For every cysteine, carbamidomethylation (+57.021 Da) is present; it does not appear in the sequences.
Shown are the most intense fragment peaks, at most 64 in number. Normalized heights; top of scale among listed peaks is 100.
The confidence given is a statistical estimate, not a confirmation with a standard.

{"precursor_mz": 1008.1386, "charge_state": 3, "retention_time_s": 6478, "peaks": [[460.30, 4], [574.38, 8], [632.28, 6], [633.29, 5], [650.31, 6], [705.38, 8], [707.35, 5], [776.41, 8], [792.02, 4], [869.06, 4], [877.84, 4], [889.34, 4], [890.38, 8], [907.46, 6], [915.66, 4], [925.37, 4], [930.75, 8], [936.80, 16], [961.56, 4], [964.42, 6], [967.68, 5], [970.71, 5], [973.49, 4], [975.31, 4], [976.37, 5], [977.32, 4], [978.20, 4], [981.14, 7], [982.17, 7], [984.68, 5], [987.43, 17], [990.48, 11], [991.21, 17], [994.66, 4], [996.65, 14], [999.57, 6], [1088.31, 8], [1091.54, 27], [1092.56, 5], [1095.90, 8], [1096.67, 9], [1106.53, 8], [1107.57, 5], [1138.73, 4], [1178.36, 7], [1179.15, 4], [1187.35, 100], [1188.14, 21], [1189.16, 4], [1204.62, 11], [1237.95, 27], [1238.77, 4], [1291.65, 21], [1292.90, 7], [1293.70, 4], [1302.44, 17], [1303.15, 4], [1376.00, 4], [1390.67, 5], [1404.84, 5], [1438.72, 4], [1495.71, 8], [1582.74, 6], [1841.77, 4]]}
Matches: {"NTGM(ox)ETPTGVCAALAAAGVQPHSLDLSHNS": "90%"}
Modifications: oxidation on M4 | Elemental formula: C124H200N38O46S2 | Theoretical neutral mass: 3021.3920 Da | Cleavages seen: 7 of 29 | From protein: Monocyte differentiation antigen CD14 (CD14, P08571) | Measured neutral mass: 3021.394 Da | Termini: one end was not made by the enzyme | Order not fixed by the main ion series: N1-T2, G3-M4, T8-A17, G18-Q20, P21-S30
Explained peaks: b6-H2O at 632.28 | b6 at 650.31 | y28^3+ at 936.80 | b10-NH3 at 987.43 | y10 at 1106.53 | y10 13C at 1107.57 | y23^2+ at 1138.73 | y24^2+ at 1187.35 | y25^2+ at 1237.95 | y26^2+ at 1302.44 | y13 at 1390.67

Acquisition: The sample was taken from Homo sapiens. Experimental condition: method: Orbitrap Fusion Lumos, trypsin digest, CID. For digestion, trypsin was used. Acquired with CID fragmentation. Low-resolution MS/MS; allow 0.5 m/z on fragment masses.